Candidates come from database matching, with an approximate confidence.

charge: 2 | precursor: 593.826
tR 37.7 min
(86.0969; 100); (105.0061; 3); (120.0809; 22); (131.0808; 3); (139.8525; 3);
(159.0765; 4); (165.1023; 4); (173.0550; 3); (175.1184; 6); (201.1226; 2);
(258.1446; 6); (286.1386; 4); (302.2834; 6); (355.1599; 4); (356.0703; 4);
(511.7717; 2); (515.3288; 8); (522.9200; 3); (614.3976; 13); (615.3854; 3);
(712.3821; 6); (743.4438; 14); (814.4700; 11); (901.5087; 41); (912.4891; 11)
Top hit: DGISAEVINLR (99%)
Matched intensity: 76% | Bond coverage: 7 of 10 | Residues whose order the peaks leave open: D1-G2, I8-L10
Annotated peaks: immonium L/I = 86.0969 | int(SA-CO) = 131.0808 | int(SA) = 159.0765 | b2+ = 173.0550 | y1+ = 175.1184 | int(IS) = 201.1226 | a3+ = 258.1446 | b3+ = 286.1386 | b4-H2O+ = 355.1599 | y4+ = 515.3288 | y5+ = 614.3976 | y6+ = 743.4438 | y7+ = 814.4700 | y8+ = 901.5087

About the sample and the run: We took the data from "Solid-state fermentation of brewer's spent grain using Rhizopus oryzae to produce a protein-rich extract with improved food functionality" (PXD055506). Species in the dataset: Hordeum vulgare and Rhizopus arrhizus. The peptides come from proteins digested with trypsin. MS instrument: Q Exactive HF | fragmentation: HCD.